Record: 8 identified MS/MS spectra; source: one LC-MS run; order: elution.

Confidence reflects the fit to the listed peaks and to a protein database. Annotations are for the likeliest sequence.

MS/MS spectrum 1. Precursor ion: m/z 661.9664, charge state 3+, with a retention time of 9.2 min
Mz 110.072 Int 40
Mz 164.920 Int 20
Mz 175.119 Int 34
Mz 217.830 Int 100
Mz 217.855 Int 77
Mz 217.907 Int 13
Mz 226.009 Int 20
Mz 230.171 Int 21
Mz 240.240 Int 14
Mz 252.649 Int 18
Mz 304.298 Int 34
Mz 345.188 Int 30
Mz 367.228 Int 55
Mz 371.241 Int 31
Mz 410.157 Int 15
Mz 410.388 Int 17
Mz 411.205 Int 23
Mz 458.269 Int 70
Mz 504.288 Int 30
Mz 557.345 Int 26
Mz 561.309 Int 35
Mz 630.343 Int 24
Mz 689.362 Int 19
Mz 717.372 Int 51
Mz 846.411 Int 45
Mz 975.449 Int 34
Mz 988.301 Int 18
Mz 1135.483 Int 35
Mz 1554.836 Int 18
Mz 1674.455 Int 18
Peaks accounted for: y_1 +R = 175.119, y_3 +PV = 371.241, y_4 +S = 458.269, y_5 +V = 557.345, y_6 +C(+57.02) = 717.372, y_7 +E = 846.411, y_8 +E = 975.449, y_9 +C(+57.02) = 1135.483, b_1 +(+229.16)-H = 367.228, b_2 +H = 504.288, b_2²⁺ = 252.649, b_3 +G = 561.309, b_4 +Q = 689.362, b_4²⁺ = 345.188, Imm-H = 110.072, intact tag = 230.171
Best match: (+229.16)-HHGQC(+57.02)C(+57.02)EEC(+57.02)VSPVR
Confidence in the match: 0.99
Cleavages seen: 12 of 13 | Stretches of unproven order: P12-V13

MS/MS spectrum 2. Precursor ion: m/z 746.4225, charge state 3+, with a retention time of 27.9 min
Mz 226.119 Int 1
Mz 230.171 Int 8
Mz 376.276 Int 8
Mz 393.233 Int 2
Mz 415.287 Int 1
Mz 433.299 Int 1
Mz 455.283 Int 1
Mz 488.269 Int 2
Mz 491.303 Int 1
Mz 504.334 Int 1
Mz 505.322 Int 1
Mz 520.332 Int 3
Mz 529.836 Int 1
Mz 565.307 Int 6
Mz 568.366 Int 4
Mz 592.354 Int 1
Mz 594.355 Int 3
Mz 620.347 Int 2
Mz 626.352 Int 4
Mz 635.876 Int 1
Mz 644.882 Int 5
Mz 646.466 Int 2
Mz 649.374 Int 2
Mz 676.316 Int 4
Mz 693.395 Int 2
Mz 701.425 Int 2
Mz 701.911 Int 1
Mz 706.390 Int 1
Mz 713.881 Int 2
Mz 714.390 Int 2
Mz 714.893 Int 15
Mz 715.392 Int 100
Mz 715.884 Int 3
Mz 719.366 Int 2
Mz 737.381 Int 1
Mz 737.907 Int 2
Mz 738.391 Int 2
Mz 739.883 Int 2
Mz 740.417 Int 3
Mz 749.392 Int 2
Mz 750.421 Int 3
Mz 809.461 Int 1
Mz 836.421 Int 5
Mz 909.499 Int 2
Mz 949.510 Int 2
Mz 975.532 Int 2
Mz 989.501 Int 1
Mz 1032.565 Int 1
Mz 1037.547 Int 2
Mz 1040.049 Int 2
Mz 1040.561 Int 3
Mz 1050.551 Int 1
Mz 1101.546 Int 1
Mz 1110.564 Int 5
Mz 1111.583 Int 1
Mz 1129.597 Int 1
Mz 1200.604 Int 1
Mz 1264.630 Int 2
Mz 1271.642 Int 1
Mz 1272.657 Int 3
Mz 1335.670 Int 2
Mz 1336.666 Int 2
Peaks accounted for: y_1 +K(+229.16) = 376.276, y_2 +D = 491.303, y_3 +E = 620.347, y_4 +E = 749.392, y_5 +S = 836.421, y_6 +L = 949.510, y_7 +T = 1050.551, b_3²⁺ +(+229.16)-K(+229.16)LE = 415.287, b_5²⁺ +TQ = 529.836, b_6²⁺ +E = 594.355, b_7²⁺ +T = 644.882, b_8²⁺ +L = 701.425, b_10²⁺ +SE = 809.461, b_7-H2O²⁺ = 635.876, prec-H2O³⁺ = 740.417, intact tag = 230.171
Best match: (+229.16)-K(+229.16)LETQETLSEEDK(+229.16)
Confidence in the match: 0.99
Cleavages seen: 9 of 12 | Stretches of unproven order: K1-E3, T4-Q5

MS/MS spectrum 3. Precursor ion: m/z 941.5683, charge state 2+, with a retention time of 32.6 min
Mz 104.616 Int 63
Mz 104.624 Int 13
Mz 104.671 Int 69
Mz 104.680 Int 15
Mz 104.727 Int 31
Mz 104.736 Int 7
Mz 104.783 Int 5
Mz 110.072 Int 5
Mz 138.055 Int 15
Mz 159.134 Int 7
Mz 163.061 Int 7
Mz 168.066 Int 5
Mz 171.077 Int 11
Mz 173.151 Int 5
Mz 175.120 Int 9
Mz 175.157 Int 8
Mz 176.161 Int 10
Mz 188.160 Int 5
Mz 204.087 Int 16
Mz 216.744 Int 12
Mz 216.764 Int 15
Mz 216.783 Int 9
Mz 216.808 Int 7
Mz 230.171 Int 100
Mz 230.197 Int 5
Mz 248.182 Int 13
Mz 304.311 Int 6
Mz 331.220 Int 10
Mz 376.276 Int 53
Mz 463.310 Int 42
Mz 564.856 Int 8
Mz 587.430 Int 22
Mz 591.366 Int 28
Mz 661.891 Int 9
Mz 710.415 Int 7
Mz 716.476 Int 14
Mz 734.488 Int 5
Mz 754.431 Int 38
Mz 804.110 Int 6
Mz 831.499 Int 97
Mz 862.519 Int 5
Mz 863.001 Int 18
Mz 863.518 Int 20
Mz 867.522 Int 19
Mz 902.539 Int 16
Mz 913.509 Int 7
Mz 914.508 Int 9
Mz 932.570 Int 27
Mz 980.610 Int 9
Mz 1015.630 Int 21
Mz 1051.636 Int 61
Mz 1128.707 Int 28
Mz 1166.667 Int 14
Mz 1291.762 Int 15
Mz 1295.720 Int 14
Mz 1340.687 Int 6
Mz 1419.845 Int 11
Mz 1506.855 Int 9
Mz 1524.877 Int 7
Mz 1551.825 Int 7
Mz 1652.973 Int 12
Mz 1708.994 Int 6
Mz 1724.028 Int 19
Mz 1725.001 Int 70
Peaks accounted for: y_1 +K(+229.16) = 376.276, y_2 +S = 463.310, y_3 +Q = 591.366, y_4 +Y = 754.431, y_5 +L = 867.522, y_6 +L = 980.610, y_7 +A = 1051.636, y_8 +D = 1166.667, y_9 +E = 1295.720, b_1 +(+229.16)-K(+229.16) = 587.430, b_2 +E = 716.476, b_3 +D = 831.499, b_4 +A = 902.539, b_5 +L = 1015.630, b_6 +L = 1128.707, b_6²⁺ = 564.856, b_7 +Y = 1291.762, b_8 +Q = 1419.845, b_8²⁺ = 710.415, b_9 +S = 1506.855, prec-H2O²⁺ = 932.570, intact tag = 230.171
Best match: (+229.16)-K(+229.16)EDALLYQSK(+229.16)
Confidence in the match: 0.99
Cleavages seen: 9 of 9 | Stretches of unproven order: none

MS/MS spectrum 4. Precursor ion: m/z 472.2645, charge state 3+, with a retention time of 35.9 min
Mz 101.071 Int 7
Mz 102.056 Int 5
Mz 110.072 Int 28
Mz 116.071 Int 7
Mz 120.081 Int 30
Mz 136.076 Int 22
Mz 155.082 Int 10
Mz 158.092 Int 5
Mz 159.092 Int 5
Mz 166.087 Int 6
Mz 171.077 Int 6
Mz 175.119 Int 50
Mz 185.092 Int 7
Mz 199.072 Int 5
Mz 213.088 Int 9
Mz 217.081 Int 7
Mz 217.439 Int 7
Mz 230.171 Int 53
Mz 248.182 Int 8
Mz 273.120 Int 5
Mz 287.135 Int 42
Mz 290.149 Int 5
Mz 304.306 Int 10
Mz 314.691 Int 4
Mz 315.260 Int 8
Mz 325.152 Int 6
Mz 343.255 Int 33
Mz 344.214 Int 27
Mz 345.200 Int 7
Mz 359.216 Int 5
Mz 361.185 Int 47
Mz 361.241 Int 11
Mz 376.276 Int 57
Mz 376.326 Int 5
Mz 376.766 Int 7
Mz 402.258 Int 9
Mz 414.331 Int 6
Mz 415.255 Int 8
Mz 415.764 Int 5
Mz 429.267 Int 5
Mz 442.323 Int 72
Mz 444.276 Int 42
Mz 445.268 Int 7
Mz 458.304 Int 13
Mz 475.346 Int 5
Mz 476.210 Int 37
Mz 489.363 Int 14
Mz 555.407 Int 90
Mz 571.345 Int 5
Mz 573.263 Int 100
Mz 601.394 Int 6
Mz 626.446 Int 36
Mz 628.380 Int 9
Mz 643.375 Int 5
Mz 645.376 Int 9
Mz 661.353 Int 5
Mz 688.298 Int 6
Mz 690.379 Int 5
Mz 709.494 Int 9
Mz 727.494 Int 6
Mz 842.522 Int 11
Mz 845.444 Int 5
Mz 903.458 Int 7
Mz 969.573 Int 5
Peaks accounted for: y_1 +R = 175.119, y_2 +D = 290.149, y_3 +A = 361.185, y_4 +D = 476.210, y_5 +P = 573.263, y_5²⁺ = 287.135, b_1 +(+229.16)-I = 343.255, b_2 +V = 442.323, b_3 +L = 555.407, b_4 +A = 626.446, b_5 +T = 727.494, b_6 +D = 842.522, y_1-NH3 = 158.092, y_2-NH3 = 273.120, a_1 = 315.260, a_2 = 414.331, int DP-CO = 185.092, int TD-H2O = 199.072, int DP = 213.088, int TD = 217.081, intact tag = 230.171
Best match: (+229.16)-IVLATDPDADR
Confidence in the match: 0.99
Cleavages seen: 10 of 10 | Stretches of unproven order: none

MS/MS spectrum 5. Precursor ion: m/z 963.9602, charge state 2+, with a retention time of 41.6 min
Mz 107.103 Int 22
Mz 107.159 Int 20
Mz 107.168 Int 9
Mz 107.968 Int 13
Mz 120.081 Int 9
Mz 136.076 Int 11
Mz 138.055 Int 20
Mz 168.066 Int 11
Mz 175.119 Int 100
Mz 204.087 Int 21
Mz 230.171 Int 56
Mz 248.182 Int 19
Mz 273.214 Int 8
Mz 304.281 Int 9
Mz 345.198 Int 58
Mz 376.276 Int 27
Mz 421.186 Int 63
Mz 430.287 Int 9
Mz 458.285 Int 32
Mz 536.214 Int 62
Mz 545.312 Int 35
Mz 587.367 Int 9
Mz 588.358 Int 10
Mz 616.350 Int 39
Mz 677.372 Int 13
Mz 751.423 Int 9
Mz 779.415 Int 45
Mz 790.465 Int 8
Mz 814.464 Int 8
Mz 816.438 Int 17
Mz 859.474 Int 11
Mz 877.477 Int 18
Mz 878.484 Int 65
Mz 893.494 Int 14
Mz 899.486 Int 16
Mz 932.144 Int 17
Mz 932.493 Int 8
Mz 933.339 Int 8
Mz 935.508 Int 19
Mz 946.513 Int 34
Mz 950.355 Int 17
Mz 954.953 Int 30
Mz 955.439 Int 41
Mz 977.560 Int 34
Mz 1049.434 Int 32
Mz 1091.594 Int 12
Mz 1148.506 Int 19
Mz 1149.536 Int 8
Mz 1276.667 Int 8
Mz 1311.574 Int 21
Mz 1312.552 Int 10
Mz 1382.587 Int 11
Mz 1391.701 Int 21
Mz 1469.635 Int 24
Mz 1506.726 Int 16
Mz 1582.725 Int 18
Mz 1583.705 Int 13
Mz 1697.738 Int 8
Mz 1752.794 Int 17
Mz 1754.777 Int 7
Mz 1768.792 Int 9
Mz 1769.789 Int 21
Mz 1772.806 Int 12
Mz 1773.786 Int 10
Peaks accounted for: y_1 +R = 175.119, y_3 +MD = 421.186, y_4 +D = 536.214, y_8 = 950.355, y_9 +V = 1049.434, y_10 +V = 1148.506, y_11 +Y = 1311.574, y_12 +A = 1382.587, y_13 +S = 1469.635, y_14 +L = 1582.725, b_1 +(+229.16)-D = 345.198, b_2 +L = 458.285, b_3 +S = 545.312, b_4 +A = 616.350, b_5 +Y = 779.415, b_6 +V = 878.484, b_7 +V = 977.560, b_8 +N = 1091.594, b_10 +NA = 1276.667, b_11 +D = 1391.701, b_12 +D = 1506.726, b_14 +MD = 1752.794, y_8-NH3 = 933.339, a_2 = 430.287, a_4 = 588.358, a_5 = 751.423, prec-H2O²⁺ = 954.953, prec-NH3²⁺ = 955.439, Imm-Y = 136.076, intact tag = 230.171
Best match: (+229.16)-DLSAYVVNNADDMDR
Confidence in the match: 0.99
Cleavages seen: 12 of 14 | Stretches of unproven order: N9-A10, M13-D14

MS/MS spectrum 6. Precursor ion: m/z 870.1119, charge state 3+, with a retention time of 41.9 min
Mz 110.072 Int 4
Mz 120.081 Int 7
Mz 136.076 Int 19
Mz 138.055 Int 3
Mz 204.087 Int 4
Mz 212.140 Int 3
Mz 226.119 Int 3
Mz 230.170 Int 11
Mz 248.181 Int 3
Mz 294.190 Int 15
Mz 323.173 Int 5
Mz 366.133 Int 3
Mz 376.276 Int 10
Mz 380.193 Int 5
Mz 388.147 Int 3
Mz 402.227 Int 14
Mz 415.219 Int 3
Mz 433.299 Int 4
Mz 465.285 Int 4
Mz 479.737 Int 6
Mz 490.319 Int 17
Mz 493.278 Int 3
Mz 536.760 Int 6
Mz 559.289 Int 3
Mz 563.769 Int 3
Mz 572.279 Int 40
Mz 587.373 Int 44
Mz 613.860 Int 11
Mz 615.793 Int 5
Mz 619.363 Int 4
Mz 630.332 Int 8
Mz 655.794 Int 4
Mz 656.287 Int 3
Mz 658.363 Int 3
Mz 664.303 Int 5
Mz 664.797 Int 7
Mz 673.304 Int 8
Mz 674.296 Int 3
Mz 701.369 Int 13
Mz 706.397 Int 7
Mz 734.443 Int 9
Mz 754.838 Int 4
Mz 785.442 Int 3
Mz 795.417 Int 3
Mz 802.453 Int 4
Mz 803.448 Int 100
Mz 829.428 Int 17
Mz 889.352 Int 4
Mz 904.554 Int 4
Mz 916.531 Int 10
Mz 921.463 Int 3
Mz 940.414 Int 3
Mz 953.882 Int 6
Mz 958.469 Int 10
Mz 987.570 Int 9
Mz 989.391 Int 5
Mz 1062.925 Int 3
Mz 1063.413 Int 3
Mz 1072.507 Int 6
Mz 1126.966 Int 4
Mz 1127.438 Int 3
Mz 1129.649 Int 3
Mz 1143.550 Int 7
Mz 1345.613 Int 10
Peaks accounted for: y_1 +K(+229.16) = 376.276, y_2 +N = 490.319, y_3 +E = 619.363, y_4 +S = 706.397, y_5 +P = 803.448, y_5²⁺ = 402.227, y_6 +I = 916.531, y_7 +A = 987.570, b_3 +(+229.16)-AEE = 559.289, b_4 +A = 630.332, b_5 +A = 701.369, b_6 +Q = 829.428, b_7 +E = 958.469, b_8 +N = 1072.507, b_9 +A = 1143.550, b_11 +SD = 1345.613, y_5-H2O = 785.442, int SDY = 366.133, int NASD = 388.147, Imm-Y = 136.076, intact tag = 230.170
Best match: (+229.16)-AEEAAQENASDYLAIPSENK(+229.16)
Confidence in the match: 0.99
Cleavages seen: 15 of 19 | Stretches of unproven order: A1-E3, S10-D11, Y12-L13

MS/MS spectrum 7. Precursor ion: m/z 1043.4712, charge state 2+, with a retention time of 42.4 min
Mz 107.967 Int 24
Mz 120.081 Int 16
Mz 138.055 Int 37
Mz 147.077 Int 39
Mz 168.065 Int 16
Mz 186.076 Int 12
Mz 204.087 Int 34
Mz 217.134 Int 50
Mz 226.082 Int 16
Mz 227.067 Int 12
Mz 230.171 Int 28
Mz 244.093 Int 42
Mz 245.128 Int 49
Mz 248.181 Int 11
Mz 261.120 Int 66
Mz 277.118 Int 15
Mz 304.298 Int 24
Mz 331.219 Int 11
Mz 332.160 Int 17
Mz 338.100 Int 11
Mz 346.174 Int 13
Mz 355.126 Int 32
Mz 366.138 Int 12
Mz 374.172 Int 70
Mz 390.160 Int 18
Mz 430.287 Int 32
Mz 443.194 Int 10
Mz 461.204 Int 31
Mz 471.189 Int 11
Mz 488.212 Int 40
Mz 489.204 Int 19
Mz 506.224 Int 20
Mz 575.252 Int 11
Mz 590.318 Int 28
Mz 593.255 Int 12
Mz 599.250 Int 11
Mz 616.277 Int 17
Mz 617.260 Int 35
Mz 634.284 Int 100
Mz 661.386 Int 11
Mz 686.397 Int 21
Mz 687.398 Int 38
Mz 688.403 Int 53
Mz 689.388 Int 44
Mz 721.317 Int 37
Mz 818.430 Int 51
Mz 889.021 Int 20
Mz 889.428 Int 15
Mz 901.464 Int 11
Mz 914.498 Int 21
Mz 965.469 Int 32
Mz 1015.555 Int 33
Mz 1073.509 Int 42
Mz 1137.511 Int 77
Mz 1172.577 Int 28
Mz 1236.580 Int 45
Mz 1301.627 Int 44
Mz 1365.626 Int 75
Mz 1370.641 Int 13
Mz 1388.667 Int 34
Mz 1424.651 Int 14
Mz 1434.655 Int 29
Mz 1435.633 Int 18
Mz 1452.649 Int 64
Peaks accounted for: y_1 +Q = 147.077, y_2 +N = 261.120, y_3 +E = 390.160, y_5 +PF = 634.284, y_6 +S = 721.317, b_1 +(+229.16)-T = 331.219, b_2 +V = 430.287, b_3 +C(+57.02) = 590.318, b_4 +V = 689.388, b_5 +E = 818.430, b_6 +M(+15.99) = 965.469, b_8 +GD = 1137.511, b_9 +V = 1236.580, b_10 +E = 1365.626, b_11 +S = 1452.649, y_2-NH3 = 244.093, y_5-H2O = 616.277, y_5-NH3 = 617.260, b_6-CH4SO = 901.464, b_8-CH4SO = 1073.509, b_9-CH4SO = 1172.577, b_10-CH4SO = 1301.627, b_11-CH4SO = 1388.667, b_11-H2O = 1434.655, int PF-CO = 217.134, int PF = 245.128, int FE = 277.118, int SPF = 332.160, int PFE = 374.172, int ESPF = 461.204, int PFEN = 488.212, Imm-F = 120.081, intact tag = 230.171
Best match: (+229.16)-TVC(+57.02)VEM(+15.99)GDVESPFENQ
Confidence in the match: 0.99
Cleavages seen: 13 of 15 | Stretches of unproven order: G7-D8, P12-F13

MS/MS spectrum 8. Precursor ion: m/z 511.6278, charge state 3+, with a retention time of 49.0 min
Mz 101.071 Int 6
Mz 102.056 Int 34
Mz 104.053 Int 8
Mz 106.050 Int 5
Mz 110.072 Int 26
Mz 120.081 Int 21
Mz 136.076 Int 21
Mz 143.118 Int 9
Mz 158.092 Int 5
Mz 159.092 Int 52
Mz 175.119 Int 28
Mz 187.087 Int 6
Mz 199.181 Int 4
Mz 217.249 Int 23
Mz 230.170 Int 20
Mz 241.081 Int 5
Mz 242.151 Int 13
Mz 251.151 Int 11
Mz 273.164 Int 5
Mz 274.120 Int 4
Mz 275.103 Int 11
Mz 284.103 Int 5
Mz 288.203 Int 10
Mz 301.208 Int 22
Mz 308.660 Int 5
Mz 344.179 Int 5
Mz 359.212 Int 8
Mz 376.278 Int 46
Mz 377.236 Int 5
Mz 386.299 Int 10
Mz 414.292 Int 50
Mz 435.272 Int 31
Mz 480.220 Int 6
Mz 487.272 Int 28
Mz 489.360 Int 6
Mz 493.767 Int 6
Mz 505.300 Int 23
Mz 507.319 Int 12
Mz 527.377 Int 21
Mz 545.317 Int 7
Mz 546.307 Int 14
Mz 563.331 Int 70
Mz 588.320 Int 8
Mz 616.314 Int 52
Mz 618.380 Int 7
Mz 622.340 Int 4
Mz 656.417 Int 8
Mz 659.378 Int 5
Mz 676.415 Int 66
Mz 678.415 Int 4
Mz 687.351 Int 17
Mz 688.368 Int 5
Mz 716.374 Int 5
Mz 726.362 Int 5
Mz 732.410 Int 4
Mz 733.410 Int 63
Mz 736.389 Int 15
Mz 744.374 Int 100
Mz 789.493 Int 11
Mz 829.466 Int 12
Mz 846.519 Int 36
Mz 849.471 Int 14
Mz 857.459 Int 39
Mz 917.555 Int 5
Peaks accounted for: y_1 +R = 175.119, y_2 +L = 288.203, y_3 +F = 435.272, y_4 +Q = 563.331, y_5 +L = 676.415, y_6 +L = 789.493, y_7 +G = 846.519, y_8 +A = 917.555, b_1 +(+229.16)-E = 359.212, b_2 +Q = 487.272, b_3 +E = 616.314, b_4 +A = 687.351, b_5 +G = 744.374, b_6 +L = 857.459, y_1-NH3 = 158.092, y_4-H2O = 545.317, y_4-NH3 = 546.307, b_5-H2O = 726.362, a_3 = 588.320, a_5 = 716.374, a_6 = 829.466, int LQ = 242.151, Imm-Q = 101.071, Imm-E = 102.056, Imm-F = 120.081, intact tag = 230.170
Best match: (+229.16)-EQEAGLLQFLR
Confidence in the match: 0.99
Cleavages seen: 10 of 10 | Stretches of unproven order: none
Probably co-isolated: (+229.16)-AIIEEYLHLNDMK(+229.16), 4+, precursor 512.54. Ions: y_1 = 376.278, b_2 = 414.292, y_2 = 507.319, b_3 = 527.377, y_3 = 622.340, b_4 = 656.417, y_4 = 736.389, y_5 = 849.471

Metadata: Species: Rattus norvegicus. Sample conditions: material: adenohypophysis; multiplexed conditions: negative control and GnRH (gonadorelin) treated. The protease used was trypsin. Note that the data were acquired on Q Exactive HF with HCD fragmentation.